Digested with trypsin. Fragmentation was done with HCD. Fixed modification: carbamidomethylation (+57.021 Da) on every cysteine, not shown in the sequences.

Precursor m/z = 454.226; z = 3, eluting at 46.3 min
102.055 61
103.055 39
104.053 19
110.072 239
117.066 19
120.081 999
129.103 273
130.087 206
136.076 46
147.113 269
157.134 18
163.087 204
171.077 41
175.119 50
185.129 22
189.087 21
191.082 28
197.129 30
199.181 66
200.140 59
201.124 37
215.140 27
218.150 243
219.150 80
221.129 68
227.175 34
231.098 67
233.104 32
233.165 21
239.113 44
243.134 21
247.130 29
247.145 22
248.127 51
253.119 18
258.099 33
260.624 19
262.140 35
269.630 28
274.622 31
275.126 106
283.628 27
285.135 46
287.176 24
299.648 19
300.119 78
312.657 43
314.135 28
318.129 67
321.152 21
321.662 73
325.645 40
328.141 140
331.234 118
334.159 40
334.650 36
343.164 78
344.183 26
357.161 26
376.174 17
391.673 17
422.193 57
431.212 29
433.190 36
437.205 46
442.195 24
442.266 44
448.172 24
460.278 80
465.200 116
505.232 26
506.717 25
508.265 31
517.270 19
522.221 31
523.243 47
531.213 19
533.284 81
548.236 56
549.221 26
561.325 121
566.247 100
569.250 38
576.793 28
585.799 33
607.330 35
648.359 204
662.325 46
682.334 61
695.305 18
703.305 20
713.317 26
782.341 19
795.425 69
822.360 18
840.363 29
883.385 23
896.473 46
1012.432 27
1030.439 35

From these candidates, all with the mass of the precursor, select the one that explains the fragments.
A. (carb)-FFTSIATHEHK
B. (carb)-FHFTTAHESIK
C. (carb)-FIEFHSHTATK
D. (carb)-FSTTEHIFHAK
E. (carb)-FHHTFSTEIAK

The answer is E. b and y ions matched: 3 for A, 5 for B, 3 for C, 4 for D and 19 for E.

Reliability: 0.99
Labelled peaks:
y1 147.113
y2 218.150
y3 331.234
y4 460.278
y5 561.325
y6 648.359
y7 795.425
y8 896.473
y9++ 517.270
y10++ 585.799
b1 191.082
b2 328.141
b3 465.200
b3++ 233.104
b4 566.247
b4++ 283.628
b5 713.317
b5++ 357.161
b8 1030.439
y1-H2O 129.103
y1-NH3 130.087
y2-H2O 200.140
y2-NH3 201.124
y4-H2O 442.266
y9-H2O++ 508.265
y10-H2O++ 576.793
b4-H2O 548.236
b4-H2O++ 274.622
b5-H2O 695.305
b6-H2O 782.341
b6-H2O++ 391.673
b7-H2O 883.385
b7-H2O++ 442.195
b8-H2O 1012.432
b8-H2O++ 506.717
a1 163.087
a3 437.205
internal IA-CO 157.134
internal ST-H2O 171.077
internal IA 185.129
internal ST 189.087
internal EI-CO 215.140
internal TE 231.098
internal HT 239.113
internal EI 243.134
internal HH-CO 247.130
internal HH 275.126
internal STE-H2O 300.119
internal STE 318.129
internal TEI 344.183
internal HHT 376.174
internal STEI 431.212
internal HHTF 523.243
imm(E) 102.055
imm(H) 110.072
imm(F) 120.081